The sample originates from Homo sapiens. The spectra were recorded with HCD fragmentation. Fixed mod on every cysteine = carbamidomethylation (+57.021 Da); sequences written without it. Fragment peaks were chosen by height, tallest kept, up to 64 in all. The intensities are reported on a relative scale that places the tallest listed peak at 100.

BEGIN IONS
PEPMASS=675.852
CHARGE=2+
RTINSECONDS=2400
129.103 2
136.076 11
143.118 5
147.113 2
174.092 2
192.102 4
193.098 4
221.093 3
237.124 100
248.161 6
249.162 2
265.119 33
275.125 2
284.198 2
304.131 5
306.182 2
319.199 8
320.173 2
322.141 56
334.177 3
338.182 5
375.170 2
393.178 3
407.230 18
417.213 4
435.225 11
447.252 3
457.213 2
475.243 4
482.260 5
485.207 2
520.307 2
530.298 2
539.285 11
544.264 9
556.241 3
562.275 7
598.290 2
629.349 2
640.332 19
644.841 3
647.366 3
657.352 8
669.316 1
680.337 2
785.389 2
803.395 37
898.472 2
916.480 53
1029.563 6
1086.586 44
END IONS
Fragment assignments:
147.113	y1 +K
248.161	y2 +T
319.199	y3 +A
482.260	y4 +Y
539.285	y5 +G
640.332	y6 +T
803.395	y7 +Y
916.480	y8 +I
1029.563	y9 +I
1086.586	y10 +G
265.119	b2 +TY
322.141	b3 +G
435.225	b4 +I
129.103	y1-18
785.389	y7-18
898.472	y8-18
304.131	b3-18
417.213	b4-18
530.298	b5-18
237.124	a2
407.230	a4
193.098	internal YG-28
221.093	internal YG
284.198	internal GII
334.177	internal YGI
393.178	internal TGYA
485.207	internal YTGY
136.076	imm Y
Putative peptide: TYGIIYTGYATK
Certainty: high, 99%
Mods: none
Chemical formula: C64H95N13O19
Calculated monoisotopic mass: 1349.6867 Da
Observed mass: 1349.689 Da